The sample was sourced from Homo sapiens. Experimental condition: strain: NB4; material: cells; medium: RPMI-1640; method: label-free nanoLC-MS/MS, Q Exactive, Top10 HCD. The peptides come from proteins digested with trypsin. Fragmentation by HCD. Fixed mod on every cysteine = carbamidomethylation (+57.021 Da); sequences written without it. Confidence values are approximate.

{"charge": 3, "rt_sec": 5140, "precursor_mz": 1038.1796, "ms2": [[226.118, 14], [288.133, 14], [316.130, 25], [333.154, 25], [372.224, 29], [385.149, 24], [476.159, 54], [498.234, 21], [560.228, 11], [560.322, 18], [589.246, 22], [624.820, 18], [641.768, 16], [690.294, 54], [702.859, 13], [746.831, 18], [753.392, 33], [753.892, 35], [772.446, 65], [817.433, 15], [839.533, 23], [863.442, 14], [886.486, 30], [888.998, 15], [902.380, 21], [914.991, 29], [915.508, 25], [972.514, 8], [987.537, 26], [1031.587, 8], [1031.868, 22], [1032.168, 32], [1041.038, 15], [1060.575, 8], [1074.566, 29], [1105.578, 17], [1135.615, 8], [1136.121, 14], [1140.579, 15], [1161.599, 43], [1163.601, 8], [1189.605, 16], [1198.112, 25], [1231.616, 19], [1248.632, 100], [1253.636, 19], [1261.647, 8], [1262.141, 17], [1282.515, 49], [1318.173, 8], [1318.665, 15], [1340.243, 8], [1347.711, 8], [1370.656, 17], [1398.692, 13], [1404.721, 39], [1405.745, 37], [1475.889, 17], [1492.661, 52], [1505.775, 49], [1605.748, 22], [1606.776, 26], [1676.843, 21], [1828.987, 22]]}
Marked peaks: 372.22 is y3 | 772.45 is y6 | 886.49 is y7 | 987.54 is y8 | 1074.57 is y9 | 1161.60 is y10 | 1248.63 is y11 | 624.82 is y11(2+) | 1347.71 is y12 | 1404.72 is y13 | 702.86 is y13(2+) | 1505.78 is y14 | 753.39 is y14(2+) | 1828.99 is y17 | 914.99 is y17(2+) | 972.51 is y18(2+) | 1041.04 is y19(2+) | 1140.58 is y21(2+) | 1261.65 is y23(2+) | 1318.17 is y24(2+) | 1231.62 is y11-NH3 | 1032.17 is parent-H2O(3+) | 226.12 is internal-PQ | 753.89 is y14(2+) 13C | 1262.14 is y23(2+) 13C | 1318.67 is y24(2+) 13C
Rank 1: (ac)-QFCLQNAQHDPLLTGVSSSTNPFRPQK, 0.99
Mods: acetylation on the N-terminus | Molecular formula: C135H210N40O43S | Precursor error: -0.8 ppm | Matched intensity: 47% | Bond coverage: 16 of 26 | Order not fixed by the main ion series: Q1-C3, Q5-N6, A7-Q8, P11-L13, P22-R24, P25-K27